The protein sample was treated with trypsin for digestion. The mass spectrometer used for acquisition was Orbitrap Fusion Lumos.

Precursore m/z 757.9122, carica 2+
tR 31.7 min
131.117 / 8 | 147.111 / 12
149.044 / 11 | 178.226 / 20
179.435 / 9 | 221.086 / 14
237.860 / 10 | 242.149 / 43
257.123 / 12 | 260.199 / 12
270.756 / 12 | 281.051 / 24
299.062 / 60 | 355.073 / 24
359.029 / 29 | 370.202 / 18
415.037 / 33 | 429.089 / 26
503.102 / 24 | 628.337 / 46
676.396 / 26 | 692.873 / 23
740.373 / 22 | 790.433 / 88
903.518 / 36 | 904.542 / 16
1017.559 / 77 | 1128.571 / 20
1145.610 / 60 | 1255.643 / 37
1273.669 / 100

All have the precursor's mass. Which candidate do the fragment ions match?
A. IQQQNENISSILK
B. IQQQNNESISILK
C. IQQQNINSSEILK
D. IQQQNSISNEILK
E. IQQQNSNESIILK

C
Matching the b and y ions to the spectrum gives 9 for A, 9 for B, 11 for C, 9 for D and 9 for E.

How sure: 0.99
Annotation: 147.111 -> y1, 260.199 -> y2, 676.396 -> y6, 790.433 -> y7, 903.518 -> y8, 1017.559 -> y9, 1145.610 -> y10, 1273.669 -> y11, 242.149 -> b2, 370.202 -> b3, 1255.643 -> b11, 1128.571 -> y10-NH3, 628.337 -> y11-H2O^2, 257.123 -> internal QQ